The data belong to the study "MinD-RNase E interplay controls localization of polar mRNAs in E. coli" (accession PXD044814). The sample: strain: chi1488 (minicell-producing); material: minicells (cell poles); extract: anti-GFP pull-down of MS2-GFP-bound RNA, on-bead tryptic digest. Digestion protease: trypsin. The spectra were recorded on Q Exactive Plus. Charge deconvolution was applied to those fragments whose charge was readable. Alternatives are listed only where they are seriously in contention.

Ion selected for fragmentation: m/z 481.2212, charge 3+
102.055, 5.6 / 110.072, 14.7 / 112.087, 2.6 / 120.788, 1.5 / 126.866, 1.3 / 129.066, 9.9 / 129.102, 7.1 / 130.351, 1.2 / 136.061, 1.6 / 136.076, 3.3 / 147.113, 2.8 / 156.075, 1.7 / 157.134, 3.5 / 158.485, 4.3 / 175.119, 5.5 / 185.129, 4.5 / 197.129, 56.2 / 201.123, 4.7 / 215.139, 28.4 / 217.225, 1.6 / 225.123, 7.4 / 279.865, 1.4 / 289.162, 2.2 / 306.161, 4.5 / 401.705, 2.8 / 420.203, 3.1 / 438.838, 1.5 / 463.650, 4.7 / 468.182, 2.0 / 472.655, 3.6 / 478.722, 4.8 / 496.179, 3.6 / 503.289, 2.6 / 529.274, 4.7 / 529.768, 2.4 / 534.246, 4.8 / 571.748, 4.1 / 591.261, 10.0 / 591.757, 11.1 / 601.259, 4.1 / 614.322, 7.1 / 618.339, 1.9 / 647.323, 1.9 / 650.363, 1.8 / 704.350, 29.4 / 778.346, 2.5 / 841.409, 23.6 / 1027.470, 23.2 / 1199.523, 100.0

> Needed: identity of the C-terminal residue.
Arginine (R)

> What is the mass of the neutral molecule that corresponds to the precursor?
M = (m/z − 1.00728) × 3 = 1440.642 Da.

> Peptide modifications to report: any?
No, none.

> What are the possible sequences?
EIGDADHGLNMNR
Assignment confidence: 0.99

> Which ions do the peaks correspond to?
1199.523 [y11], 704.350 [y6], 215.139 [a2], 841.409 [y7], 1027.470 [y9], 110.072 [imm. H], 591.757 [y11-17^2+], 591.261 [y11-18^2+], 225.123 [b2-18], 102.055 [a1], 175.119 [y1], 478.722 [y8^2+], 534.246 [y4], 571.748 [y10^2+], 420.203 [y3], 112.087 [imm. R-17], 289.162 [y2], 647.323 [y5]

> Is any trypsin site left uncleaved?
No, none.